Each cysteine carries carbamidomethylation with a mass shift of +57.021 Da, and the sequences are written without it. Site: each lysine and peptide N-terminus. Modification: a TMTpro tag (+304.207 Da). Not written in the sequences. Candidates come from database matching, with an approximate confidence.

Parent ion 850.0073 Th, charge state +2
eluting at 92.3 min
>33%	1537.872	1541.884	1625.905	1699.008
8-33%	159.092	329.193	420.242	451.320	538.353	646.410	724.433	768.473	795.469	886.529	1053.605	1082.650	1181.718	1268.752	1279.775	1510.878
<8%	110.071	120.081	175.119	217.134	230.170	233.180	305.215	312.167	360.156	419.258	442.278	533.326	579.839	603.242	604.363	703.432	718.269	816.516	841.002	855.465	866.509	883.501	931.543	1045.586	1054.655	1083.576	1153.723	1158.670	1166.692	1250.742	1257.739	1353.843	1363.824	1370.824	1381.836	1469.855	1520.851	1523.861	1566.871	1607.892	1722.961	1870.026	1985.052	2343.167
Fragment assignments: y1 +R = 175.119, y3 +PG = 329.193, y4 +I = 442.278, y7 +NLV = 768.473, y8 +D = 883.501, y10 +GI = 1053.605, y11 +I = 1166.692, y12 +L = 1279.775, b1 +D = 420.242, b2 +L = 533.326, b3 +I = 646.410, b4 +G = 703.432, b5 +I = 816.516, b6 +D = 931.543, b7 +N = 1045.586, b8 +L = 1158.670, b9 +V = 1257.739, b10 +I = 1370.824, y3-NH3 = 312.167, prec-H2O²⁺ = 841.002, prec = 1699.008, cleaved tag = 305.215
Proposed peptides:
1. DLIGIDNLVIPGR [0.99]
Formula: C70[13C]7H132N18[15N]2O22; Precursor mass error: -0.0 ppm; Share of listed intensity explained: 38%; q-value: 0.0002; Source protein: FERM, ARHGEF and pleckstrin domain-containing protein 1 (Farp1, F1LYQ8); Observed mass: 1698.000 Da; Order taken from the database: P11-G12

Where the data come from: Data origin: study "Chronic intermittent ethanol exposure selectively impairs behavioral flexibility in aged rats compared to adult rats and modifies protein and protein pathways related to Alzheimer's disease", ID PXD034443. Biological source: Rattus norvegicus. Recorded for this sample: material: hippocampus; time: aged (70 weeks old at start); tmt mix: ethanol gavage and water gavage rats; fraction: 7. Digestion was done with trypsin. Instrument = Q Exactive HF.